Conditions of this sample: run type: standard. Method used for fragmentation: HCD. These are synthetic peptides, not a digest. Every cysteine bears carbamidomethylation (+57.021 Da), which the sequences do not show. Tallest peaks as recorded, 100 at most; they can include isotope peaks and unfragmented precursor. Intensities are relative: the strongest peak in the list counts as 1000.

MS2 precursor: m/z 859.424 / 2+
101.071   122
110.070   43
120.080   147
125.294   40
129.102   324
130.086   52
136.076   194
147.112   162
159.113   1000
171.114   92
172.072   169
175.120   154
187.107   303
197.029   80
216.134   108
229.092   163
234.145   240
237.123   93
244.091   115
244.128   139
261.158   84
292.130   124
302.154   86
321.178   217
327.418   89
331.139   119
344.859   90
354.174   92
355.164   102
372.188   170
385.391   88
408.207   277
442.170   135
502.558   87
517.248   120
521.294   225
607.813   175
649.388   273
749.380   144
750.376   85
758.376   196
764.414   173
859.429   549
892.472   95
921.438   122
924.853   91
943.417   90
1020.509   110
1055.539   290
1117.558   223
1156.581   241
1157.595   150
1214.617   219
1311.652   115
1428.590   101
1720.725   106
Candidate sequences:
1. SVGNGFTYQDKLSSSK (99%)
Mods: none; Chemical formula: C74H116N20O27
Ions assigned: Q immonium 101.071; F immonium 120.080; y1-H2O+ 129.102; y1-NH3+ 130.086; Y immonium 136.076; y1+ 147.112; a2+ 159.113; internal GN 172.072; b2+ 187.107; a3+ 216.134; internal GNG 229.092; y2+ 234.145; internal QD 244.091; b3+ 244.128; internal YQ 292.130; y3+ 321.178; internal QDK 372.188; y4+ 408.207; y5+ 521.294; y6+ 649.388; y7+ 764.414; y8+ 892.472; y9+ 1055.539; y10+ 1156.581